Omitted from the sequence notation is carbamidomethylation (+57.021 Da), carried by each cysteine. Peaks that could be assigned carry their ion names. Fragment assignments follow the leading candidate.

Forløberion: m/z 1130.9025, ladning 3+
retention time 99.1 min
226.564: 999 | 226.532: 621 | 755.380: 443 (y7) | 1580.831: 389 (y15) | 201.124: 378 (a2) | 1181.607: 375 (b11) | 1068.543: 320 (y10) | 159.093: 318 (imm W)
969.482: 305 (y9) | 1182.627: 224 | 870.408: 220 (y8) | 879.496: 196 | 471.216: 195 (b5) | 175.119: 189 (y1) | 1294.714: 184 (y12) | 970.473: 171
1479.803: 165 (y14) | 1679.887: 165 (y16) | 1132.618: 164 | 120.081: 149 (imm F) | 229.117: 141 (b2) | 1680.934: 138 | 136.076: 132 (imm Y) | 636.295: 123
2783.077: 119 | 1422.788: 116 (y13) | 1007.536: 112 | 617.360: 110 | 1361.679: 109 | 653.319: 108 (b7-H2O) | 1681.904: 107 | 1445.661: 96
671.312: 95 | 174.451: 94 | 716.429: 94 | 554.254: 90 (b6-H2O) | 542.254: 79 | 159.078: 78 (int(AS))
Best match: DIGNATVYLFSDAASWVTGQIIVVDGGSEHLR
How sure: good, 90%
Also possible: none close
Elemental formula: C151H232N40O49
Calculated mass: 3389.6892 Da
Mass error: -1.0 ppm
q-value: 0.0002
Observed mass: 3389.686 Da
Residues whose order the peaks leave open: D1-I2, G3-A5, T6-S11, D12-W16, G26-L31

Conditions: The sample derives from Fomitopsis pinicola. Enzymatic digestion was performed using trypsin. Instrument for these spectra: Orbitrap Exploris 480.